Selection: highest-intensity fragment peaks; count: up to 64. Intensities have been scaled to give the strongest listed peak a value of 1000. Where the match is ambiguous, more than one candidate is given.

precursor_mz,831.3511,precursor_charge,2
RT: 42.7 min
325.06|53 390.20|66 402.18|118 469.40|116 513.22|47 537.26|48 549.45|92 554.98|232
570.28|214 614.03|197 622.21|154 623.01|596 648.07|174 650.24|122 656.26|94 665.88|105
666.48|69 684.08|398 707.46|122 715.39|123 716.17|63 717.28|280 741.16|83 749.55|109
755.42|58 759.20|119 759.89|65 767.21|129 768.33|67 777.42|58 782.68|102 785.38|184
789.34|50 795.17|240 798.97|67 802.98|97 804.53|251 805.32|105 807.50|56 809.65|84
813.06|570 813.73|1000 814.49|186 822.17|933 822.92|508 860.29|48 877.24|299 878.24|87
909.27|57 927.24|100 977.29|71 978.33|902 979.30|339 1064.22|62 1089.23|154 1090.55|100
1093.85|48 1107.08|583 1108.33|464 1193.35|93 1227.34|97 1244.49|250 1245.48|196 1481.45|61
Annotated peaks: y4 at 570.28 | y5 +F at 717.28 | y6 +C[Carbamidomethyl] at 877.24 | y7 +T at 978.33 | y8 +E at 1107.08 | y9 +H at 1244.49 | y9(2+) at 623.01 | y11(2+) +SW at 759.20 | y12(2+) +S at 802.98 | b5 at 554.98 | b6 +E at 684.08 | b7 +T at 785.38 | b10 +C[Carbamidomethyl]FT at 1193.35 | b12 +C[Carbamidomethyl]Q at 1481.45 | b12(2+) at 741.16 | y6-17 at 860.29 | y9-17 at 1227.34 | b5-18 at 537.26 | b7-18 at 767.21 | b8-18 at 927.24 | a4 at 390.20 | a9 at 1064.22 | precursor-18(2+) at 822.17 | b7-18 M+1 at 768.33 | y6 M+1 at 878.24 | y7 M+1 at 979.30 | y9 M+1 at 1245.48
Possible identities:
1. GSSWHETC[Carbamidomethyl]FTC[Carbamidomethyl]QR[Label:13C(6)] - almost certain
Modified residues: carbamidomethylation on C8, carbamidomethylation on C11 and a heavy SILAC label on R13
Formula: C62[13C]6H98N22O23S2
Calculated mass: 1660.6818 Da
Matched intensity: 52%
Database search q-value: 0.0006
Protein: Four and a half LIM domains protein 2 (Fhl2, O70433)
Taxon: Mus musculus
Residues the ladder does not order: S3-W4, C11-Q12

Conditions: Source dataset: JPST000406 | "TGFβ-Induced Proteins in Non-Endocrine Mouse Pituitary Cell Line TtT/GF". Species of origin: Mus musculus. Experimental condition: strain: TtT/GF; material: cultured cells; silac mix: vehicle (light) and SB431542 TGFβ receptor I inhibitor (heavy); fraction: fraction 16. Cleavage enzyme: trypsin. Instrument used: LTQ Orbitrap. Expect fragment mass errors of up to 0.5 m/z.